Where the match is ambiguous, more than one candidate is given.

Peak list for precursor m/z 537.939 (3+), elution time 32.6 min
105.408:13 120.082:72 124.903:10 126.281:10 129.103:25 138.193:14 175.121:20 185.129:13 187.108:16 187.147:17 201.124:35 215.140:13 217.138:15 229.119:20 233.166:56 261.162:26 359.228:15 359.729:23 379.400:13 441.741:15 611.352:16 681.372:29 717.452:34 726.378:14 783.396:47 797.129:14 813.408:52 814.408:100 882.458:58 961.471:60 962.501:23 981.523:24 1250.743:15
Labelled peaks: y1+ = 175.121; y4+ = 611.352; y5+ = 726.378; y6+ = 783.396; y7+ = 882.458; y7++ = 441.741; y8+ = 981.523; b2+ = 229.119; a2+ = 201.124
Leading candidate: VEGDVMVVGDWHIR
Reliability: 99%
Modified residues: none; Molecular formula: C71H110N20O21S; Matched intensity: 27%; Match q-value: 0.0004; From protein: Glyceraldehyde-3-phosphate dehydrogenase (gap, A0A4P6HN12); Precursor neutral mass: 1610.795 Da; Residues the ladder does not order: V1-E2, G3-M6, W11-I13

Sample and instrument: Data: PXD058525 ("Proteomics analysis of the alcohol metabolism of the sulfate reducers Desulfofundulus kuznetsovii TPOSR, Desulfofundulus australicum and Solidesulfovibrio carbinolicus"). Sample conditions: material: cells; genotype: wild type; treatment: electron donor: methanol; dose: 20 mM; medium: sulfate basal medium with cobalt and vitamin B12; time: mid-exponential phase. Digestion enzyme: trypsin. The mass spectrometer used was Orbitrap Exploris 480, with HCD as the fragmentation method.